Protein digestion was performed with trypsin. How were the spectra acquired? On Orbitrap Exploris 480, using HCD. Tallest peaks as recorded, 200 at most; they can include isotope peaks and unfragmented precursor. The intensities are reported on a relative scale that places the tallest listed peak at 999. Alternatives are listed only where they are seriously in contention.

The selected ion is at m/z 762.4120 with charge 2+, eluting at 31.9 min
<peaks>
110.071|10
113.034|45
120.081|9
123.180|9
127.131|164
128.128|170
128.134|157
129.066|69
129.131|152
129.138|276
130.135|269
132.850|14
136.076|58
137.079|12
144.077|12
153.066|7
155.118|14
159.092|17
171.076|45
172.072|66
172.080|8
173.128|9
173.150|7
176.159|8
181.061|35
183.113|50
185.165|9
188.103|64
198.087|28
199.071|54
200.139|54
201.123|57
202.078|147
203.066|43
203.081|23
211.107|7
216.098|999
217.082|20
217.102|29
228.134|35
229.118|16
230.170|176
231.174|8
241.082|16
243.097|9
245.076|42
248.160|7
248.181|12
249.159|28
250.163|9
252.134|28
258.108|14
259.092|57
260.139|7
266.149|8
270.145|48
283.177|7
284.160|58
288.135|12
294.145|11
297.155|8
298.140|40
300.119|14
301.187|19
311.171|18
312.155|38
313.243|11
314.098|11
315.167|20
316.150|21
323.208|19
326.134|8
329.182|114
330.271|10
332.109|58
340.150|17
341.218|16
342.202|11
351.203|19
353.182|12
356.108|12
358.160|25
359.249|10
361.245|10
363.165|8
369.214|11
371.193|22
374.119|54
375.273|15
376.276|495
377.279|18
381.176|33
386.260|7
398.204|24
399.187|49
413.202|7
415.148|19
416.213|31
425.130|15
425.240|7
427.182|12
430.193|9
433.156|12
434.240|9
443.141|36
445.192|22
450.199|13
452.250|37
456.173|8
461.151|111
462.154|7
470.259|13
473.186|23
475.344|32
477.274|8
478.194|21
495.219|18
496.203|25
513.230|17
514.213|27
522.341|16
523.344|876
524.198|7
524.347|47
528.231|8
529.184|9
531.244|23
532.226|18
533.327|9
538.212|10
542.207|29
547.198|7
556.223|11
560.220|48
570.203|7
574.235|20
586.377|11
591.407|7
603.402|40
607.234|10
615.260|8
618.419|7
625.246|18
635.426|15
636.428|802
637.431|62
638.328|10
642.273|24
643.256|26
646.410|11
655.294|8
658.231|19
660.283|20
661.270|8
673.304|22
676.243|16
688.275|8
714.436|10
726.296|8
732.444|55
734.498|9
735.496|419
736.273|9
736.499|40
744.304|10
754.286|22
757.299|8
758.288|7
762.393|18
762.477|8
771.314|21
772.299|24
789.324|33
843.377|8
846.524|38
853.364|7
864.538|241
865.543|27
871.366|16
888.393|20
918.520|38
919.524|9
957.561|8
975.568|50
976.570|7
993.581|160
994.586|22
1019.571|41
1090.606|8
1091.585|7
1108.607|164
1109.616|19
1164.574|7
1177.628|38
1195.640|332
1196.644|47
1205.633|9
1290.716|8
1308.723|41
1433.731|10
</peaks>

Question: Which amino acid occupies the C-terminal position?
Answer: Lysine, K.

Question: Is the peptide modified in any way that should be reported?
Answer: Yes, the peptide has a TMT 6/10/11-plex tag on K11.

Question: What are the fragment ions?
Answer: 376.276 y1 +K(+229.16); 523.344 y2 +F; 636.428 y3 +I; 735.496 y4 +V; 864.538 y5 +E; 993.581 y6 +E; 1108.607 y7 +D; 1195.640 y8 +S; 1308.723 y9 +I; 216.098 b2 +TN; 329.182 b3 +I; 416.213 b4 +S; 531.244 b5 +D; 660.283 b6 +E; 789.324 b7 +E; 888.393 b8 +V; 359.249 y1-NH3; 618.419 y3-H2O; 846.524 y5-H2O; 975.568 y6-H2O; 1090.606 y7-H2O; 1091.585 y7-NH3; 1177.628 y8-H2O; 1290.716 y9-H2O; 198.087 b2-H2O; 199.071 b2-NH3; 311.171 b3-H2O; 312.155 b3-NH3; 398.204 b4-H2O; 399.187 b4-NH3; 513.230 b5-H2O; 514.213 b5-NH3; 642.273 b6-H2O; 643.256 b6-NH3; 771.314 b7-H2O; 772.299 b7-NH3; 871.366 b8-NH3; 188.103 a2; 301.187 a3; 173.128 internal-IS-CO; 183.113 internal-IS-H2O; 200.139 internal-NI-CO; 201.123 internal-IS; 203.066 internal-SD; 211.107 internal-EV-H2O; 217.082 internal-DE-CO; 228.134 internal-NI; 229.118 internal-EV; 241.082 internal-EE-H2O; 245.076 internal-DE; 259.092 internal-EE; 297.155 internal-NIS-H2O; 298.140 internal-ISD-H2O; 314.098 internal-SDE-H2O; 315.167 internal-NIS; 316.150 internal-ISD; 332.109 internal-SDE; 340.150 internal-EEV-H2O; 342.202 internal-EVI; 356.108 internal-DEE-H2O; 358.160 internal-EEV; 374.119 internal-DEE; 430.193 internal-NISD; 445.192 internal-ISDE; 461.151 internal-SDEE; 473.186 internal-DEEV; 120.081 imm(F); 230.170 intact tag; 127.131 tag reporter; 128.128 tag reporter; 128.134 tag reporter; 129.131 tag reporter; 129.138 tag reporter; 130.135 tag reporter; 217.102 b2 13C; 231.174 intact tag 13C; 377.279 y1 13C; 462.154 internal-SDEE 13C; 524.347 y2 13C; 637.431 y3 13C; 736.499 y4 13C; 865.543 y5 13C; 976.570 y6-H2O 13C; 994.586 y6 13C; 1109.616 y7 13C; 1196.644 y8 13C

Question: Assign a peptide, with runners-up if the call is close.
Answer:
* TNISDEEVIFK(+229.16): 0.99